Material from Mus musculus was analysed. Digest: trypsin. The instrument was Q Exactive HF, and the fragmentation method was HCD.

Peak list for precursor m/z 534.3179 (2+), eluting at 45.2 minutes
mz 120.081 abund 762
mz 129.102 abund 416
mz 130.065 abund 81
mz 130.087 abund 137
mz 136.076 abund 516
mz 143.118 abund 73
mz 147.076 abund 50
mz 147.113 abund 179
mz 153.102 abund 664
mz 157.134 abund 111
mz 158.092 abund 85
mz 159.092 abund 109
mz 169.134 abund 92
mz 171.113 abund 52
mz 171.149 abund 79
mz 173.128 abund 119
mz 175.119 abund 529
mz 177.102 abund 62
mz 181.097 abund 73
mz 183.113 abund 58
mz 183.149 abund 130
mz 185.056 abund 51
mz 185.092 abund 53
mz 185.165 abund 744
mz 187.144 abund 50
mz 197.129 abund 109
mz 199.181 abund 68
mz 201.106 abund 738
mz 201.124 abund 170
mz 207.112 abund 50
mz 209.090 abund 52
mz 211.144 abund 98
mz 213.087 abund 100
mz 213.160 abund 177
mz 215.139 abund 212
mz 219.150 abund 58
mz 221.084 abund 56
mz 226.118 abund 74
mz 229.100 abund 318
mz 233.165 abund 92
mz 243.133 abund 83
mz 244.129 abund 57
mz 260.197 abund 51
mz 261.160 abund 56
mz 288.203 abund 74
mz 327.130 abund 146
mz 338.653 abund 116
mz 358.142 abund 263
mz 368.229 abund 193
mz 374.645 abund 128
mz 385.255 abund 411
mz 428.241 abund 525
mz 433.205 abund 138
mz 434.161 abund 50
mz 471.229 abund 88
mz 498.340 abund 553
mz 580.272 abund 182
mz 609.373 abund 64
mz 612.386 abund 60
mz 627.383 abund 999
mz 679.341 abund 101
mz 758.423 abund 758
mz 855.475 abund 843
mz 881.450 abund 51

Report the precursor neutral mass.
That works out to 1066.621 Da: (m/z − 1.00728) × 2.

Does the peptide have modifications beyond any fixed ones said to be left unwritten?
Modifications to report: none.

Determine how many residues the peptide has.
9 amino acid residues.

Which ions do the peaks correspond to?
[(627.383, "y5"), (855.475, "y7"), (758.423, "y6"), (185.165, "a2"), (201.106, "internal PM-CO"), (498.340, "y4"), (175.119, "y1"), (428.241, "y7^2+"), (385.255, "y3"), (229.100, "internal PM"), (358.142, "internal PME"), (215.139, "internal EL-CO"), (368.229, "y3-NH3"), (213.160, "b2"), (183.149, "internal LP-CO"), (211.144, "internal LP"), (471.229, "internal LPME"), (158.092, "y1-NH3"), (243.133, "internal EL"), (288.203, "y2"), (609.373, "y5-H2O")]

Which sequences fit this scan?
VLPMELPIR 0.99

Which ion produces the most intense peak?
The peak at m/z 627.383 belongs to y5, i.e. the last 5 residues (ELPIR), charge 1+.

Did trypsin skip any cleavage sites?
No site was missed.

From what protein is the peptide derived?
Cytochrome c oxidase subunit 2 (Mtco2, P00405), residues 143 to 151 (not unique: other genes encoding it, 1).

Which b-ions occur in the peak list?
b2.